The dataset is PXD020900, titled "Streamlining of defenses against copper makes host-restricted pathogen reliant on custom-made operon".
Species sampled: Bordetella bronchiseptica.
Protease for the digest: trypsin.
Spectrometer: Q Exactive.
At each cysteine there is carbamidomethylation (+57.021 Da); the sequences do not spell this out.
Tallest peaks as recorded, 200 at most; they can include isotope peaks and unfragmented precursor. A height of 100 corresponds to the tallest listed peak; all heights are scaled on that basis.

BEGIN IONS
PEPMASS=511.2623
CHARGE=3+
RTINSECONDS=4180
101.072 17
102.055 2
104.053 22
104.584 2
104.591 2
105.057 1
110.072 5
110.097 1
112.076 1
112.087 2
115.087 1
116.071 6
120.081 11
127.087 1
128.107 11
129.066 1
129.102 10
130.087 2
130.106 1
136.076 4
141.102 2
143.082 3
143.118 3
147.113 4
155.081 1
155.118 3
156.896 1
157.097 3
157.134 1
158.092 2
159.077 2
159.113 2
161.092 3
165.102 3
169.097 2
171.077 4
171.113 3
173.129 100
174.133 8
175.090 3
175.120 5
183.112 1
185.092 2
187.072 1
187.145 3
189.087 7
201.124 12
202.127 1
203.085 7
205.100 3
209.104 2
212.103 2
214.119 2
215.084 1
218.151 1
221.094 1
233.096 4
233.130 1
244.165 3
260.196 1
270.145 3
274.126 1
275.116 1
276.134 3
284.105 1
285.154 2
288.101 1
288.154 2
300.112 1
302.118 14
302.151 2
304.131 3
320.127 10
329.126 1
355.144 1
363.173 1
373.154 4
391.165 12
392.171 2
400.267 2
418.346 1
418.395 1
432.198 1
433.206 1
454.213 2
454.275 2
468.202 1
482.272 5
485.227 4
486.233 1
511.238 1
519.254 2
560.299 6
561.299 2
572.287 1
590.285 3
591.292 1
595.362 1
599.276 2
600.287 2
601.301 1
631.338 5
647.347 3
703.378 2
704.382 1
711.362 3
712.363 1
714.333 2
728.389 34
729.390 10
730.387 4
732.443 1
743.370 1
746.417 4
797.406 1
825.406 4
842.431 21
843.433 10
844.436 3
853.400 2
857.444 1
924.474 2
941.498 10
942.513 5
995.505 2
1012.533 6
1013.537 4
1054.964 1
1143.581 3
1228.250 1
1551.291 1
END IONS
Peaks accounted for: y1 = 147.11, y2 = 244.17, y3 = 400.27, y4 = 560.30, y5 = 631.34, y6 = 728.39, y7 = 842.43, y8 = 941.50, y9 = 1012.53, y10 = 1143.58, y10++ = 572.29, b2 = 201.12, b3 = 288.15, y1-H2O = 129.10, y1-NH3 = 130.09, y6-NH3 = 711.36, y7-NH3 = 825.41, y8-NH3 = 924.47, y9-NH3 = 995.51, b2-H2O = 183.11, b3-H2O = 270.15, a2 = 173.13, int(PA-CO) = 141.10, int(AV-CO) = 143.12, int(ST-CO) = 161.09, int(PA) = 169.10, int(ST-H2O) = 171.08, int(AV) = 171.11, int(MA-CO) = 175.09, int(ST) = 189.09, int(MA) = 203.09, int(TM-CO) = 205.10, int(NP) = 212.10, int(VN) = 214.12, int(TM-H2O) = 215.08, int(TM) = 233.10, int(AVN) = 285.15, int(STM-H2O) = 302.12, int(MAV) = 302.15, int(TMA) = 304.13, int(STM) = 320.13, int(PAC) = 329.13, int(STMA) = 391.17, int(PACR) = 485.23, imm(M) = 104.05, imm(R-NH3) = 112.09, imm(M) isotope = 105.06, y1-H2O isotope = 130.11, a2 isotope = 174.13, b2 isotope = 202.13, int(STMA) isotope = 392.17, int(PACR) isotope = 486.23, y4 isotope = 561.30, y6-NH3 isotope = 712.36, y6 isotope = 729.39, y6 2nd isotope = 730.39, y7 isotope = 843.43, y7 2nd isotope = 844.44, y9 isotope = 1013.54
Possible identities:
#1 TVSTMAVNPACRPK, near certain, 99%
Modifications: only the fixed ones
Elemental formula: C63H110N20O20S2
Precursor error: +0.3 ppm
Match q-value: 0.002
Organism: Bordetella bronchiseptica
Peptide ends: one end was not made by the enzyme